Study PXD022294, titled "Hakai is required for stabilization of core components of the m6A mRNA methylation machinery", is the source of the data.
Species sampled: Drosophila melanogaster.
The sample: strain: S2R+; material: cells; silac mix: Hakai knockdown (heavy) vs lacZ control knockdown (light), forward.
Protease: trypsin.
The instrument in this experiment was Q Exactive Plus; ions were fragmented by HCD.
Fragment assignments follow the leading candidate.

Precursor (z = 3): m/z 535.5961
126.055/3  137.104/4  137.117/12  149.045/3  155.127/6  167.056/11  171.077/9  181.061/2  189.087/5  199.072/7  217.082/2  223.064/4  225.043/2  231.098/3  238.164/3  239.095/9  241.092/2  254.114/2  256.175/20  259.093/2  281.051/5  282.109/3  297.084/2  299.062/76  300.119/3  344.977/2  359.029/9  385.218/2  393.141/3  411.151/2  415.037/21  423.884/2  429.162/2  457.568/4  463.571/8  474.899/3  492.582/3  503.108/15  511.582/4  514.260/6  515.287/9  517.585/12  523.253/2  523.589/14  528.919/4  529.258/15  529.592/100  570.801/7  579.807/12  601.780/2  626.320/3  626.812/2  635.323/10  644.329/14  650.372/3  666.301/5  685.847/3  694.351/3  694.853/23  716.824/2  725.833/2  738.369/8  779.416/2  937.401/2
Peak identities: precursor-H2O+++ at 529.592 | y11++ at 694.853 | y2+ at 256.175 | y10++ at 644.329 | y9++ at 579.807 | y1-H2O+ at 137.117 | y10-H2O++ at 635.323 | y8++ at 515.287 | y12++ at 738.369 | y11+++ at 463.571 | y9-H2O++ at 570.801 | b2-H2O+ at 199.072 | y1+ at 155.127 | y4+ at 514.260 | a2+ at 189.087 | b11-H2O++ at 666.301 | y12+++ at 492.582 | int TE at 231.098 | y2-H2O+ at 238.164 | b3-H2O+ at 300.119 | y5+ at 650.372 | y11-H2O++ at 685.847 | b10-H2O++ at 601.780 | b12++ at 725.833 | y6+ at 779.416 | b12-H2O++ at 716.824 | b8-H2O+ at 937.401 | b2+ at 217.082 | int EE at 259.093 | b4-H2O+ at 429.162 | y3+ at 385.218
Proposed sequence: ESTEENK[Label:13C(6)15N(2)]EK[Label:13C(6)15N(2)]EETK[Label:13C(6)15N(2)] (firm, 99%)
PTMs: a heavy SILAC label on K7, a heavy SILAC label on K9 and a heavy SILAC label on K13 | Mass error: +1.6 ppm | Bond coverage: 11 of 12 | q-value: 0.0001 | Precursor neutral mass: 1603.766 Da | Residues whose order the peaks leave open: N6-K7